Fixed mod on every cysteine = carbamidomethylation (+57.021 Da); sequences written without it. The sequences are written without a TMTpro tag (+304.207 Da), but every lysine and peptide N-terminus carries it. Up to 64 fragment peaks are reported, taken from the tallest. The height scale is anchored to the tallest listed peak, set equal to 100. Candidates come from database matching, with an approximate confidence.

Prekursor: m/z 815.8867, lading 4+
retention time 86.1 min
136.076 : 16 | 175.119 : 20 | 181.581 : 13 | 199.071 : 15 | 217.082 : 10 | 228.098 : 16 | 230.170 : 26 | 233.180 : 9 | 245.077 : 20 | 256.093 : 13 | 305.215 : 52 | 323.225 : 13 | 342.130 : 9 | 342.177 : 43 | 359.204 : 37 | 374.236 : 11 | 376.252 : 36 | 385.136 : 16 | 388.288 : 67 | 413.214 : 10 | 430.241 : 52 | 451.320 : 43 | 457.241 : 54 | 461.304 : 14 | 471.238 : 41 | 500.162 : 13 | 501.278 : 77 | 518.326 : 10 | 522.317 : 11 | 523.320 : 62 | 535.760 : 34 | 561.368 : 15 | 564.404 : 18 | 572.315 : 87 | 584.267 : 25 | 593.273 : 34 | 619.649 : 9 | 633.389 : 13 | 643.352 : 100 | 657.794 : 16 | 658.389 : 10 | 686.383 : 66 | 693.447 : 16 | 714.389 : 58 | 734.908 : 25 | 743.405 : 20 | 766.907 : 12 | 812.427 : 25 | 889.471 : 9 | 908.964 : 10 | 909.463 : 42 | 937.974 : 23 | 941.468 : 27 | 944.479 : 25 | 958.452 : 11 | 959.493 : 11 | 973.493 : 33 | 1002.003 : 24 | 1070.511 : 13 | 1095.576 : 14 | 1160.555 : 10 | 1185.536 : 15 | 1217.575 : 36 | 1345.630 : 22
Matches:
#1 AFYGS(ph)EEDEAKGAGSEETAAAAAPSR, probability 0.99
Modifications: phosphorylation on S5
Formula: C123[13C]14H213N32[15N]4O53P
Share of listed intensity explained: 65%
Bonds covered: 16 of 25
Fragment assignments: immonium Y 136.076, y1 175.119, SE-H2O internal 199.071, SE internal 217.082, ED internal 245.077, tag ion 305.215, y3-NH3 342.177, y3 359.204, b1 376.252, y4-NH3 413.214, y4 430.241, y5 501.278, b2 523.320, AKG internal 561.368, y6 572.315, EAK internal 633.389, y7 643.352, a3 658.389, b3 686.383, y8 714.389, b4 743.405, b5-H3PO4 812.427, y16 2+ 889.471, b11-H3PO4 2+ 909.463, b12-H3PO4 2+ 937.974, b6-H3PO4 941.468, y10 944.479, b11 2+ 958.452, b13-H3PO4 2+ 973.493, b14-H3PO4 2+ 1002.003, b7-H3PO4 1070.511, y12 1160.555, b8-H3PO4 1185.536, y13 1217.575, y15 1345.630

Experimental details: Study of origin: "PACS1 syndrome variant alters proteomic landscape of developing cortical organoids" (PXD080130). Sample organism: Homo sapiens. Enzyme: trypsin. Run on Orbitrap Fusion Lumos, fragmented with HCD.